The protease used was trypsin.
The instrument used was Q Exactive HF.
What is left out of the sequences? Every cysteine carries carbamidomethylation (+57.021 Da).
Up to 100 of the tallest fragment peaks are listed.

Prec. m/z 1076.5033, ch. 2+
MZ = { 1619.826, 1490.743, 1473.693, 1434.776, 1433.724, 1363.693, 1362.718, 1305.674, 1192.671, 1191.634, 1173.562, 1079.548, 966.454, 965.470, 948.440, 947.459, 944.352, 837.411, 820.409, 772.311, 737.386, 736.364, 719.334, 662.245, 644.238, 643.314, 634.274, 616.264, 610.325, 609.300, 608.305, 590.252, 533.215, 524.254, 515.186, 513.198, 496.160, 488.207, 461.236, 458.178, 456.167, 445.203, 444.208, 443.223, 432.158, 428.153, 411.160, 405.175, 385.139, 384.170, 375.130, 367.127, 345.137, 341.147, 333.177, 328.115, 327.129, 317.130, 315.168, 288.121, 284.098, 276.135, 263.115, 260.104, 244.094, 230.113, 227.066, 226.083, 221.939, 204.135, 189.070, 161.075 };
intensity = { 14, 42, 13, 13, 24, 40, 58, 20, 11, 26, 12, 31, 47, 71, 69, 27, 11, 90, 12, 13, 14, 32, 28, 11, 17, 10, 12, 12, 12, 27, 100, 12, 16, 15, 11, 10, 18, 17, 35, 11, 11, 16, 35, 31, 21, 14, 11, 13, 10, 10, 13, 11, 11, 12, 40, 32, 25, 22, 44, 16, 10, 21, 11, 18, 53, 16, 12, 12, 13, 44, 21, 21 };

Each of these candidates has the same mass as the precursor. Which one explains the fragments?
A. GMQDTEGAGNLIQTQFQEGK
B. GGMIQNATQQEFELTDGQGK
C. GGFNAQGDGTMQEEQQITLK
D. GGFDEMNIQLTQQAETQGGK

Choice A, GMQDTEGAGNLIQTQFQEGK.

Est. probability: 0.99
Peaks accounted for: 161.075 = a2, 189.070 = b2, 204.135 = y2, 230.113 = int(QT), 244.094 = int(QD), 260.104 = int(MQ), 276.135 = int(QF), 288.121 = int(TEG), 315.168 = y3-H2O, 317.130 = b3, 333.177 = y3, 405.175 = int(FQE), 432.158 = b4, 443.223 = y4-H2O, 444.208 = y4-NH3, 461.236 = y4, 515.186 = b5-H2O, 608.305 = y5, 644.238 = b6-H2O, 662.245 = b6, 719.334 = y6-NH3, 736.364 = y6, 837.411 = y7, 944.352 = b10-NH3, 947.459 = y8-H2O, 948.440 = y8-NH3, 965.470 = y8, 1191.634 = y10, 1305.674 = y11, 1362.718 = y12, 1433.724 = y13, 1490.743 = y14, 1619.826 = y15